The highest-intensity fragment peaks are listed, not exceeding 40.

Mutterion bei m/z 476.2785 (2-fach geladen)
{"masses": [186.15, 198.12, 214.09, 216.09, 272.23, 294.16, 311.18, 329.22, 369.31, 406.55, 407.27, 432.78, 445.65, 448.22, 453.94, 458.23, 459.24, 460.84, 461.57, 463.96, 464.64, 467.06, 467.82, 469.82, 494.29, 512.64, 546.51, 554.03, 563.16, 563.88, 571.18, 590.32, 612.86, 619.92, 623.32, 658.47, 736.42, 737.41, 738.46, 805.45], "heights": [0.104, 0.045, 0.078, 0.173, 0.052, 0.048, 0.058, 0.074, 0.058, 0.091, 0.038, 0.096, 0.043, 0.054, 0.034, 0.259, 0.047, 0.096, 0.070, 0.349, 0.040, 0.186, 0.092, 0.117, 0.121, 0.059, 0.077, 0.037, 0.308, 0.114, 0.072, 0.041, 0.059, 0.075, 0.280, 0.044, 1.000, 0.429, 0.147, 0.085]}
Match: SKLESLFK [99%]
Modifications: none | Calculated mass: 950.5437 Da | Precursor mass error: -1.3 ppm | From protein: Uncharacterized protein (NWMN_2332, A0A0H3KAC7) | Location: 205-212 | Order not shown by the fragments: none
Ion assignments:
* 198.12 = b2-H2O
* 216.09 = b2
* 294.16 = y2
* 311.18 = b3-H2O
* 329.22 = b3
* 407.27 = y3
* 432.78 = y7²⁺
* 458.23 = b4
* 459.24 = b4 13C
* 467.06 = prec-H2O²⁺
* 494.29 = y4
* 623.32 = y5
* 658.47 = b6
* 736.42 = y6
* 737.41 = y6 13C
* 805.45 = b7

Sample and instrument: organism=Staphylococcus aureus subsp. aureus str. Newman. Recorded for this sample: strain: Newman; material: cells; medium: chemically defined medium without methionine; treatment: methionine addition after methionine deprivation; dose: 10 mM methionine; time: 240 min after methionine addition; method: Orbitrap Elite, label-free. Digestion was done with trypsin. Precursors were fragmented using CID. Expect fragment mass errors of up to 0.5 m/z.